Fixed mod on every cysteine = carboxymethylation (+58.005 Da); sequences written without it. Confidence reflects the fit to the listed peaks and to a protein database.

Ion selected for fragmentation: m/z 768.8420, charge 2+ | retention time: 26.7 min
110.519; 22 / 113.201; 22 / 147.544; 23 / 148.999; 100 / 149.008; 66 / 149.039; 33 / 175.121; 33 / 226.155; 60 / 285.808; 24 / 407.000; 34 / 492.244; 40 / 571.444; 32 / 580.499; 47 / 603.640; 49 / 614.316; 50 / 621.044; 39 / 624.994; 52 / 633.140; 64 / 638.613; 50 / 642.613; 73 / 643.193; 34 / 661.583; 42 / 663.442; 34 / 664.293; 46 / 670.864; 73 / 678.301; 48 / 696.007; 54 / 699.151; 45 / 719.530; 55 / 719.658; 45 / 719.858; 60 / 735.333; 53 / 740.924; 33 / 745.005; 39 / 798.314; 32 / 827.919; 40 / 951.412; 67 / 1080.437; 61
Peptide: LSQQESEAGDSGNSK (90%)
Modified residues: none
Elemental formula: C59H97N19O29
Precursor mass error: -0.3 ppm
Matched intensity: 15%
Backbone bonds with an ion: 5 of 14
From protein: EvC complex member EVC (EVC, P57679)
Residues: 969-983
Organism: Homo sapiens
Observed mass: 1535.669 Da
Fragment assignments: [(492.244, "y5"), (664.293, "y7"), (735.333, "y8"), (951.412, "y10"), (1080.437, "y11")]

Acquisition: The sample under study is from Homo sapiens. Sample conditions: material: immortalized podocytes, streptavidin pulldown; treatment: BioID bait Rac1; genotype: nucleotide-free mutant. Cleavage enzyme: trypsin. Data acquired on Orbitrap Fusion.